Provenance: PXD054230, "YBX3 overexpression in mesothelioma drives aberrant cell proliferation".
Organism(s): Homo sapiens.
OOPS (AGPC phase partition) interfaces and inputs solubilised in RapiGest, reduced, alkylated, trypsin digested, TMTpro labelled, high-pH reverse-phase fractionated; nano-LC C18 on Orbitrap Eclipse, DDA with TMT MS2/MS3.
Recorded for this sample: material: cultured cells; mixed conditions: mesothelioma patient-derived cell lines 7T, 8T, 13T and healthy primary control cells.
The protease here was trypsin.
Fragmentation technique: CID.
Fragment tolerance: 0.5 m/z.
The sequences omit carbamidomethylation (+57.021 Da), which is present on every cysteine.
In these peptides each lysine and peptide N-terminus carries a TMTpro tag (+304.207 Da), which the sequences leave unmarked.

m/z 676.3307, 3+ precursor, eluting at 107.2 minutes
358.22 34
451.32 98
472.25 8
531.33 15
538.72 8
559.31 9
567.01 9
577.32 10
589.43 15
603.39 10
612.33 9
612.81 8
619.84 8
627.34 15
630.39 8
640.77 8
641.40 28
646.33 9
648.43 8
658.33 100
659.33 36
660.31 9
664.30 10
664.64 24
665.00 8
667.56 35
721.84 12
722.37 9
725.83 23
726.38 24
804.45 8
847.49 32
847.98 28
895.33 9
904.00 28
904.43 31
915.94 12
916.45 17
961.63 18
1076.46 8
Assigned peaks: y6 at 577.32, y8 +NL at 804.45, b2 +LL at 531.33, b7 at 1076.46, b8(2+) +F at 612.33, b10(2+) +NL at 725.83, b13(2+) +GDA at 847.49, b14(2+) +L at 904.43, y6-18 at 559.31, b8-18(2+) at 603.39, b6 or b15(2+) at 961.63
Leading candidate: LLEDGEDFNLGDALDS - 90%
Mods: only the fixed ones
Chemical formula: C81[13C]7H136N18[15N]2O34
Precursor error: -0.0 ppm
Intensity explained: 22%
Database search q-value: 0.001
From protein: Keratin, type I cytoskeletal 18 (KRT18, P05783)
Position in protein: 383-398
Organism: Homo sapiens
Precursor neutral mass: 2025.970 Da
Peptide ends: one end was not made by the enzyme